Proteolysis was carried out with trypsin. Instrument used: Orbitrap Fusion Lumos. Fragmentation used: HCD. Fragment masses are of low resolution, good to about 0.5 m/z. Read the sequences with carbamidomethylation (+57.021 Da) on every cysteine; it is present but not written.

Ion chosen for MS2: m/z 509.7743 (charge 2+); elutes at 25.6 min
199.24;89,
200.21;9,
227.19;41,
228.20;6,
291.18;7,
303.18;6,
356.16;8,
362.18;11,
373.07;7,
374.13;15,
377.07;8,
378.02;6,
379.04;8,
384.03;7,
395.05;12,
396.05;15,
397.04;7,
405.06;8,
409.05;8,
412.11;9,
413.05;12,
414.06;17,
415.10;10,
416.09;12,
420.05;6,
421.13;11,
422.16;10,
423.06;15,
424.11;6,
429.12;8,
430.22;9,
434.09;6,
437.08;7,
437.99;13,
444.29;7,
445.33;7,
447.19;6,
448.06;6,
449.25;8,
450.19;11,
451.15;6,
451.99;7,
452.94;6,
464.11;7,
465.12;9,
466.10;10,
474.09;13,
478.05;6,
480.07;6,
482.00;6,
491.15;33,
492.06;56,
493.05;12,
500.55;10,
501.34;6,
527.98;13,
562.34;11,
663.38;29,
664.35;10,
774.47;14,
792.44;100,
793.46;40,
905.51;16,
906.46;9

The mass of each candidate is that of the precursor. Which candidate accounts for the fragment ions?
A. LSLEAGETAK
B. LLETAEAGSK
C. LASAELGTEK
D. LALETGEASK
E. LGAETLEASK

Which one? B, LLETAEAGSK. The b and y ion matches total 3 for A, 12 for B, 5 for C, 5 for D and 3 for E.

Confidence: 0.99
Explained peaks:
m/z 792.44: y8
m/z 199.24: a2
m/z 227.19: b2
m/z 793.46: y8 isotope
m/z 491.15: y5
m/z 663.38: y7
m/z 905.51: y9
m/z 362.18: y4
m/z 562.34: y6
m/z 664.35: y7 isotope
m/z 906.46: y9 isotope
m/z 356.16: b3
m/z 291.18: y3